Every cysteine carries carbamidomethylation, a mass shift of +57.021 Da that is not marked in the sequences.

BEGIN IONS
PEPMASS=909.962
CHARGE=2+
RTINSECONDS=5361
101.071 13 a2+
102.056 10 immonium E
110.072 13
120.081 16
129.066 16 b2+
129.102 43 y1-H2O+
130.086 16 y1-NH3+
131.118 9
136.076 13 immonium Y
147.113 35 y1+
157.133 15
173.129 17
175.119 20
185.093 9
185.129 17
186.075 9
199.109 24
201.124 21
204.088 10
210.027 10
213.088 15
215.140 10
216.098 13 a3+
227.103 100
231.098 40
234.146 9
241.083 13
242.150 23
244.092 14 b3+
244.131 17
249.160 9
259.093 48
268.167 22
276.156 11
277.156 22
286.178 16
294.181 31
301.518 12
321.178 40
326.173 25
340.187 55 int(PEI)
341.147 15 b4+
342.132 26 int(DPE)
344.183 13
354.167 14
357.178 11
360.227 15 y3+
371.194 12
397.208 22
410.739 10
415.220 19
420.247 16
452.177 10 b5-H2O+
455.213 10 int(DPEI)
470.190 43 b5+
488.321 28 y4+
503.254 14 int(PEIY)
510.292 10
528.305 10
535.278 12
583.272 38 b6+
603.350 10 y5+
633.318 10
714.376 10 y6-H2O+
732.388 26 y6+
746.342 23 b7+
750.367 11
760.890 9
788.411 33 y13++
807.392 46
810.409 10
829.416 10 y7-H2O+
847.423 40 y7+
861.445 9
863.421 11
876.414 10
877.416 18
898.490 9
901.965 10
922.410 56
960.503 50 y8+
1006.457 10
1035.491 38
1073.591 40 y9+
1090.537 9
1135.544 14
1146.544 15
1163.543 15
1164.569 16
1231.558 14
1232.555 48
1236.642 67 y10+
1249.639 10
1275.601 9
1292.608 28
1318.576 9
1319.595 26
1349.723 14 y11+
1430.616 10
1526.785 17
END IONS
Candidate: GADPEIYLLDEDKNVK [confident]
PTMs: none; Formula: C80H127N19O29; Calculated monoisotopic mass: 1817.9047 Da; Bond coverage: 13 of 15; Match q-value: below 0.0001; From protein: Chitin-binding type-4 domain-containing protein (DPMN_153369, A0A9D4FNR9); Protein positions: 52-67; Measured neutral mass: 1817.909 Da
Probable co-eluting peptide: ALTELEQLDGSQDVSSK, 2+, precursor 910.45. Ions: 185.13 = b2+ | 234.15 = y2+ | 286.18 = b3+ | 321.18 = y3+ | 415.22 = b4+ | 420.25 = y4+ | 528.31 = b5+ | 750.37 = y7+ | 807.39 = y8+ | 898.49 = b8+ | 922.41 = y9+ | 1292.61 = y12+

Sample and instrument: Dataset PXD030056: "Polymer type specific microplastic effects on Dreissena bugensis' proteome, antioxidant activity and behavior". Taxonomy: Dreissena rostriformis bugensis. Experimental condition: material: digestive gland. The peptides result from digestion with trypsin. Instrument of acquisition: Q Exactive HF-X.